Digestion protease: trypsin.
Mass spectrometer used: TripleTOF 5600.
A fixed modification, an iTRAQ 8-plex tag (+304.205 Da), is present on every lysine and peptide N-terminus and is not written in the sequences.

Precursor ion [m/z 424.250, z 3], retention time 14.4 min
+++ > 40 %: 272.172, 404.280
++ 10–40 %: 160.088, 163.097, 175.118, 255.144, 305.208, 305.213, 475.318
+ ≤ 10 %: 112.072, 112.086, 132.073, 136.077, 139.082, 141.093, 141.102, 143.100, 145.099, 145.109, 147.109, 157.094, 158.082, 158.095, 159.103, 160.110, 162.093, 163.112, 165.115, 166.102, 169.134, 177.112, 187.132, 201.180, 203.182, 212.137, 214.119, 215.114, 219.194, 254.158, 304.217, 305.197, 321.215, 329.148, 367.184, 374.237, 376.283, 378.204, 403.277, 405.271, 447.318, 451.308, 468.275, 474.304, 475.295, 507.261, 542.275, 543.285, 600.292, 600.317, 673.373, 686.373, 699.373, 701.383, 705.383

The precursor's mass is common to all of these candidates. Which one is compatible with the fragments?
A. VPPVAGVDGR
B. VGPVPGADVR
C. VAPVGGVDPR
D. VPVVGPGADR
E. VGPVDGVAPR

Candidate C, VAPVGGVDPR. Tally of matched b and y ions: 3 for A, 2 for B, 7 for C, 2 for D and 3 for E.

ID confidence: 99%
Matched peaks:
112.086 → immonium R-17
158.095 → y1-17
175.118 → y1
214.119 → internal VGG
255.144 → y2-17
272.172 → y2
305.213 → tag ion
376.283 → a1
404.280 → b1
447.318 → a2
475.318 → b2
543.285 → y5
600.317 → y6
699.373 → y7